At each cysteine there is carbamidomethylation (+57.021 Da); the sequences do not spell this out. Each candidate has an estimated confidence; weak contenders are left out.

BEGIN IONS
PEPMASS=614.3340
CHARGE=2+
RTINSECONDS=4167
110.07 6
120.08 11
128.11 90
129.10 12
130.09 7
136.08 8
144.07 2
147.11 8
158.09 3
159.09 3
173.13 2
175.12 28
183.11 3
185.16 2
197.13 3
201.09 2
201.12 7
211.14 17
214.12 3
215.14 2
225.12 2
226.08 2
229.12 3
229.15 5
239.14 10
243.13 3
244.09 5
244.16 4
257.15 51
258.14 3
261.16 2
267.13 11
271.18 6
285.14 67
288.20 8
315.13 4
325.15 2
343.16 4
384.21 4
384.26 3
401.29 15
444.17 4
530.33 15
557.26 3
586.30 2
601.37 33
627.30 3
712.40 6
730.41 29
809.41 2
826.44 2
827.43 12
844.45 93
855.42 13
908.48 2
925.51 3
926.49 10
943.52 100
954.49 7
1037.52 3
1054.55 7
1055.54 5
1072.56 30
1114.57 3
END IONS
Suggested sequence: [+42.0106]-LEVNEAELLR [almost certain, 99%]
Molecular formula: C53H90N14O19
Calculated mass: 1226.6507 Da
Intensity explained: 82%
Cleavages seen: 9 of 9
Precursor neutral mass: 1226.653 Da
Stretches of unproven order: none
Annotation:
  175.12 y1
  288.20 y2
  401.29 y3
  530.33 y4
  601.37 y5
  730.41 y6
  844.45 y7
  943.52 y8
  1072.56 y9
  285.14 b2
  384.21 b3
  627.30 b5
  158.09 y1-NH3
  271.18 y2-NH3
  384.26 y3-NH3
  712.40 y6-H2O
  826.44 y7-H2O
  827.43 y7-NH3
  925.51 y8-H2O
  926.49 y8-NH3
  1054.55 y9-H2O
  1055.54 y9-NH3
  267.13 b2-H2O
  128.11 a1
  257.15 a2
  201.09 internal EA
  201.12 internal EV-CO
  214.12 internal VN
  215.14 internal EL-CO
  225.12 internal EL-H2O
  226.08 internal NE-H2O
  229.12 internal EV
  243.13 internal EL
  244.09 internal NE
  315.13 internal NEA
  325.15 internal EVN-H2O
  343.16 internal EVN
  444.17 internal NEAE

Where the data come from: organism=Homo sapiens. Sample conditions: clinical group: histologically normal; time: adult; material: testis; extract: SDS-PAGE gel protein fractionation; method: gel fractionation, LTQ Orbitrap Elite; fraction: 18. Cleavage enzyme: trypsin. Method used for fragmentation: HCD.